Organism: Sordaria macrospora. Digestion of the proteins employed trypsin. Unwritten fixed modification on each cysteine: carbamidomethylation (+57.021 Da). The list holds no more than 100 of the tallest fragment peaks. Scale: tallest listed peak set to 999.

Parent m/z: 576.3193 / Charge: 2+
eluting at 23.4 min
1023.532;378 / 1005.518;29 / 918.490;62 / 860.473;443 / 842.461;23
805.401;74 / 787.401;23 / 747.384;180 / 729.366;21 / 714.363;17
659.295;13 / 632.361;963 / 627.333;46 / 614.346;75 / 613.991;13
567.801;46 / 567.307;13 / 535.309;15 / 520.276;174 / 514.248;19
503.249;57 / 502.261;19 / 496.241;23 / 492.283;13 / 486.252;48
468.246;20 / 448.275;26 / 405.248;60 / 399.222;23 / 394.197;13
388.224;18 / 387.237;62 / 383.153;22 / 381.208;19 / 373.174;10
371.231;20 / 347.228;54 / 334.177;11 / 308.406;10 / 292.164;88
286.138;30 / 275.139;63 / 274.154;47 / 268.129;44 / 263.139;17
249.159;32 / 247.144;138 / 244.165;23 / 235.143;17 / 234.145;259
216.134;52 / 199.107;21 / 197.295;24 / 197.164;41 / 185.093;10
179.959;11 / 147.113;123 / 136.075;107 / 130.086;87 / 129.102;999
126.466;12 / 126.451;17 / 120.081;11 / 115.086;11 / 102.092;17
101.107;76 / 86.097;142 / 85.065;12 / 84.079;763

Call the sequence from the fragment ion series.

The precursor's neutral mass is 1150.624 Da, given m/z 576.3193 and charge 2+.

y series, C-terminal end first, starting from the mass of water plus a proton (19.018):
y1 147.113: +128.095 = K
y2 234.145: +87.032 = S
y3 347.228: +113.083 = L/I
y4 448.275: +101.047 = T
y5 535.309: +87.034 = S
y6 632.361: +97.052 = P
y7 747.384: +115.023 = D
y8 860.473: +113.089 = L/I
y9 1023.532: +163.059 = Y
End of the y ladder to MH+: 128.10 = K

The b-ion series, read from the N-terminus, with a start of 1.007 (one proton):
b2 292.164: +291.157 = possibly K + Y
b3 405.248: +113.084 = L/I
b4 520.276: +115.028 = D
b(n) 805.401: +285.125 = possibly E + R
b(n) 918.490: +113.089 = L/I
b(n) 1005.518: +87.028 = S
Step from the last b ion to MH+ less water: 128.10 = K

KYLDPSTLSK matches; calculated mass 1150.623 Da. The mass differences alone cannot distinguish L from I.

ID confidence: 0.99
Ion assignments:
129.10 → y1-H2O
632.36 → y6
860.47 → y8
1023.53 → y9
234.15 → y2
747.38 → y7
520.28 → b4
86.10 → imm L/I
147.11 → y1
136.08 → imm Y
292.16 → b2
130.09 → y1-NH3
101.11 → a1
614.35 → y6-H2O
805.40 → b7
275.14 → b2-NH3
387.24 → b3-H2O
918.49 → b8
405.25 → b3
503.25 → b4-NH3
347.23 → y3
216.13 → y2-H2O
486.25 → PSTLS internal
274.15 → b2-H2O
567.80 → precursor-NH3^2
268.13 → PST-H2O internal
286.14 → PST internal
1005.52 → b9
448.28 → y4
842.46 → y8-H2O
787.40 → b7-H2O
399.22 → PSTL internal
729.37 → y7-H2O
502.26 → b4-H2O
388.22 → b3-NH3
535.31 → y5
394.20 → b7-H2O^2
567.31 → precursor-H2O^2
492.28 → a4
185.09 → PS internal